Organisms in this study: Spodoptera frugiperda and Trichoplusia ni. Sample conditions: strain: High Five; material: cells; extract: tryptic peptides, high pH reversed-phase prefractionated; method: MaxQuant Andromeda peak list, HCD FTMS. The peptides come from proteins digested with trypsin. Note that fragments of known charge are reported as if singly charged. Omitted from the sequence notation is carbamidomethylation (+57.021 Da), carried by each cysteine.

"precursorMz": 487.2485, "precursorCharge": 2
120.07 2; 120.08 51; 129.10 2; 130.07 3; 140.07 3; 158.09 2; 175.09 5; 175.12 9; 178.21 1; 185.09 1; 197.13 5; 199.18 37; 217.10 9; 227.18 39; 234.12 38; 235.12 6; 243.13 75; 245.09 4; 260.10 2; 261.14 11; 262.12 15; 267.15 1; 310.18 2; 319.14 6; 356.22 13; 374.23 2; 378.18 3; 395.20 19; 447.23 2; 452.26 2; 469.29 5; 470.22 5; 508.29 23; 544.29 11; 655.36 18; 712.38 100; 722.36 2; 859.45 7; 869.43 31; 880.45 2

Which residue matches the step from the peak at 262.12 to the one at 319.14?
The interval measures 57.02 and matches glycine (G), residue mass 57.02.

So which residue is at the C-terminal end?
Arginine, symbol R.

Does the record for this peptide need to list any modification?
No modifications to list.

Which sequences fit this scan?
NFGFIGYR [high, 99%]

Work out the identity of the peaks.
712.38	y6
120.08	imm(F)
234.12	a2
508.29	y4
395.20	y3
655.36	y5
262.12	b2
175.12	y1
859.45	y7
319.14	b3
245.09	b2-NH3
378.18	y3-NH3
158.09	y1-NH3

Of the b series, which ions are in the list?
b2 and b3.

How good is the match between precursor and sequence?
Theoretical m/z 487.2482; mass error +0.7 ppm.